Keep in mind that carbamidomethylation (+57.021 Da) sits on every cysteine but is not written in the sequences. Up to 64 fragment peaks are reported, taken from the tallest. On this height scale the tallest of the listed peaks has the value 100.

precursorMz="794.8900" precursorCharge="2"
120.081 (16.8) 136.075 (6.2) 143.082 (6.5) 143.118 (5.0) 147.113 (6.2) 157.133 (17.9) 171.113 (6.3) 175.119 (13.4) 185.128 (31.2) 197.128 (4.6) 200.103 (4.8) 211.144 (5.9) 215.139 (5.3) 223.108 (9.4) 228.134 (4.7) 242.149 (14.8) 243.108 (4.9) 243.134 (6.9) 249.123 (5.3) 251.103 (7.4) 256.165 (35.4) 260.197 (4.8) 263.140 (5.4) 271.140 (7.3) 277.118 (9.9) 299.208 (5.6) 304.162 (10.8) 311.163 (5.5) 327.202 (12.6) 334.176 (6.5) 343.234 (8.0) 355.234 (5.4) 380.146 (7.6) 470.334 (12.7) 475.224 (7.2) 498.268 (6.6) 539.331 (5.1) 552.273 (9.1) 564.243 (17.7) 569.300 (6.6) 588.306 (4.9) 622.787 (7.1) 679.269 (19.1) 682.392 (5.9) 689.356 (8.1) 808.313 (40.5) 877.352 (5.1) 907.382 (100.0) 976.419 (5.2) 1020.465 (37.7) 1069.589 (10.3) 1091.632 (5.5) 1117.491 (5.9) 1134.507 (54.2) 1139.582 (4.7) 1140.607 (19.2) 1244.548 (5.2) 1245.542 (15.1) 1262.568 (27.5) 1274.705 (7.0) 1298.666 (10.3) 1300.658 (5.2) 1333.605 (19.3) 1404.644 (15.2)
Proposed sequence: ALAAQNIVEDMEQ[Deamidated]R
Estimated confidence: almost certain
Modified residues: deamidation on Q13
Formula: C65H109N19O25S
Precursor error: +5.8 ppm
Observed mass: 1587.765 Da
Stretches of unproven order: A1-L2, M11-E12
Fragment ions: 175.12 (y1), 304.16 (y2), 564.24 (y4), 679.27 (y5), 808.31 (y6), 907.38 (y7), 1020.47 (y8), 1134.51 (y9), 1262.57 (y10), 1333.61 (y11), 1404.64 (y12), 185.13 (b2), 256.17 (b3), 327.20 (b4), 569.30 (b6), 682.39 (b7), 1117.49 (y9-NH3), 1244.55 (y10-H2O), 1245.54 (y10-NH3), 622.79 (y10-H2O^2), 552.27 (b6-NH3), 157.13 (a2), 299.21 (a4), 143.08 (internal AA), 200.10 (internal AQ), 228.13 (internal NI), 243.11 (internal QN), 271.14 (internal AAQ)

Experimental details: This sample is of Homo sapiens origin. Conditions of this sample: run type: fraction series; strain: HEK293; material: cells; fraction: 06. The proteins were cleaved with trypsin. Fragment ions were generated by HCD.